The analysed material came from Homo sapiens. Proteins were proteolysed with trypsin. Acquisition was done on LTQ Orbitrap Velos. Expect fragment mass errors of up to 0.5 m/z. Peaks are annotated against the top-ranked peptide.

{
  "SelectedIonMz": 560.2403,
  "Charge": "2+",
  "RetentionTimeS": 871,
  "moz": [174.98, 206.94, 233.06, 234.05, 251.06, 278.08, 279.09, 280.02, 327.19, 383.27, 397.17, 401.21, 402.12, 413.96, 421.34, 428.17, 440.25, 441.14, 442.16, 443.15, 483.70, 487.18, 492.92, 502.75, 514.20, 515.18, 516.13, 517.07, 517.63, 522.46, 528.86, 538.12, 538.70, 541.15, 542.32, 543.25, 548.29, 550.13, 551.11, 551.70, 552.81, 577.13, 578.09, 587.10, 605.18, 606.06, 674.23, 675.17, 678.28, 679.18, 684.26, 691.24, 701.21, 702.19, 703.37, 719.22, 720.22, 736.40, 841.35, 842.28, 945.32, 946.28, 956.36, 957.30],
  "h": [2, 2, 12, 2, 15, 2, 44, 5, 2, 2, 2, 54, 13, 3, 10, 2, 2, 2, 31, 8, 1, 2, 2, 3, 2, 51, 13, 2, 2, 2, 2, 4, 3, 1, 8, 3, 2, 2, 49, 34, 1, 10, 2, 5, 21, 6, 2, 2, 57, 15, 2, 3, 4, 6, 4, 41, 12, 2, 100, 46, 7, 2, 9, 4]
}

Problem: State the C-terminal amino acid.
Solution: Arginine [R].

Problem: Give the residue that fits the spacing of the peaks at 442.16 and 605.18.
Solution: Peak-to-peak difference 163.02; matches tyrosine (Y), residue mass 163.06.

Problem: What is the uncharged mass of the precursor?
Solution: From (m/z − 1.00728) × 2 we get 1118.466 Da.

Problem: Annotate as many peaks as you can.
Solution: 174.98 is y1 | 401.21 is y3 | 515.18 is y4 | 678.28 is y5 | 841.35 is y6 | 421.34 is y6 2+ | 956.36 is y7 | 279.09 is b2 | 442.16 is b3 | 605.18 is b4 | 719.22 is b5 | 945.32 is b7 | 587.10 is b4-H2O | 701.21 is b5-H2O | 702.19 is b5-NH3 | 251.06 is a2 | 577.13 is a4 | 691.24 is a5 | 551.11 is precursor-H2O 2+ | 402.12 is y3 iso1 | 443.15 is b3 iso1 | 516.13 is y4 iso1 | 606.06 is b4 iso1 | 679.18 is y5 iso1 | 720.22 is b5 iso1 | 842.28 is y6 iso1 | 946.28 is b7 iso1 | 957.30 is y7 iso1

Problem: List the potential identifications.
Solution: YDYYNPER [high]